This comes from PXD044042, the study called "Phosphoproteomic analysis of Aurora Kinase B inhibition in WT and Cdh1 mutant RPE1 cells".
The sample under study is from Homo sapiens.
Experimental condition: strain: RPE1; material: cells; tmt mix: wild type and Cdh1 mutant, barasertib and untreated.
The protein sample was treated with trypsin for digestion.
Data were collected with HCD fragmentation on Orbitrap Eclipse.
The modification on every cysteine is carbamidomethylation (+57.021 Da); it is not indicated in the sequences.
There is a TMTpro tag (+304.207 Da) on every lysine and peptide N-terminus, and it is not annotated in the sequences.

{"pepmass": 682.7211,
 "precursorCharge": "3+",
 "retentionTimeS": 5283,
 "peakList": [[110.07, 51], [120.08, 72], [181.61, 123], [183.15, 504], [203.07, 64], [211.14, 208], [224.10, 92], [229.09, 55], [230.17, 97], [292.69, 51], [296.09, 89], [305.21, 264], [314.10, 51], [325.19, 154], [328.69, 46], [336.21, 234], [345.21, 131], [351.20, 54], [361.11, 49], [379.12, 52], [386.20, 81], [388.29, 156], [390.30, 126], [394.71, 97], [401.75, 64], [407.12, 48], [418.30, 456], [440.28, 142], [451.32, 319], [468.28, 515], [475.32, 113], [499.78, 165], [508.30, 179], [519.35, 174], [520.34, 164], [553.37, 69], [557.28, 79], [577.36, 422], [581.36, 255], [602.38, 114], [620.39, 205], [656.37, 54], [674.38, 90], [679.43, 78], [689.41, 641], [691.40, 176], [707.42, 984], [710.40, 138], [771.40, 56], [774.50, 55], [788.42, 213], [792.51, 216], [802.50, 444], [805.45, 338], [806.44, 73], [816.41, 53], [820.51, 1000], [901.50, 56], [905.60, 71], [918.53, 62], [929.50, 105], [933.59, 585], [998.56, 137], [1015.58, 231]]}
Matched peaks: internal LP-28 at 183.15; internal LP at 211.14; internal NN at 229.09; tag ion at 305.21; internal PIN at 325.19; a1 at 390.30; b1 at 418.30; y1 at 451.32; y7-98(2+) at 508.30; b2 at 519.35; y2-98 at 520.34; y7(2+) at 557.28; y3-98 at 577.36; b3-18 at 602.38; b3 at 620.39; a4 at 679.43; b4-18 at 689.41; y4-98 at 691.40; b4 at 707.42; a5 at 792.51; b5-18 at 802.50; y5-98 at 805.45; b5 at 820.51; a6 at 905.60; y6-98 at 918.53; b6 at 933.59; y7-98 at 1015.58
Hits:
1. ITTSLLPINNGS[Phospho]K (prob. 99%)
Formula: C75[13C]14H155N18[15N]4O29P | Monoisotopic mass: 2045.1419 Da | Error: -0.2 ppm | Intensity explained: 67% | From protein: Sorting nexin-1 (SNX1, Q13596) | Residues: 61-73